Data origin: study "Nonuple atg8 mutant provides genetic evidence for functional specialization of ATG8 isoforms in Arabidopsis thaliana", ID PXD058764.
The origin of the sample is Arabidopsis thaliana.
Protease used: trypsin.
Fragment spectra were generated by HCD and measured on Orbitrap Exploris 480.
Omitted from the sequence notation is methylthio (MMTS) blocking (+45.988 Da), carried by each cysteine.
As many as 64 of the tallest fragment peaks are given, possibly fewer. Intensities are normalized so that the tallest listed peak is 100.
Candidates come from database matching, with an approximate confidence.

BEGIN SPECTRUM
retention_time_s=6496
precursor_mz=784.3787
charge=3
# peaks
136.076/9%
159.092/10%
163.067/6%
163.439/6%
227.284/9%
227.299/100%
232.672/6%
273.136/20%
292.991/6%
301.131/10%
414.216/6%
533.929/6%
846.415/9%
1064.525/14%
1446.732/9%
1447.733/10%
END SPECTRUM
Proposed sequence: NWITFNEPWVFAHAGYDVGK
Assignment confidence: probable, 90%
PTMs: none | Chemical formula: C113H151N27O29 | Calculated mass: 2350.1171 Da | Precursor mass error: -1.2 ppm | Share of listed intensity explained: 41% | Observed mass: 2350.114 Da | Residues whose order the peaks leave open: N1-W2, T4-E7, P8-V10, F11-A12, H13-K20
Identified fragments: 846.415 -> y8, 1064.525 -> y10 +FA, 1446.732 -> y13 +PWV, 301.131 -> b2 +NW, 414.216 -> b3 +I, 273.136 -> a2, 136.076 -> immonium Y, 159.092 -> immonium W, 1447.733 -> y13+i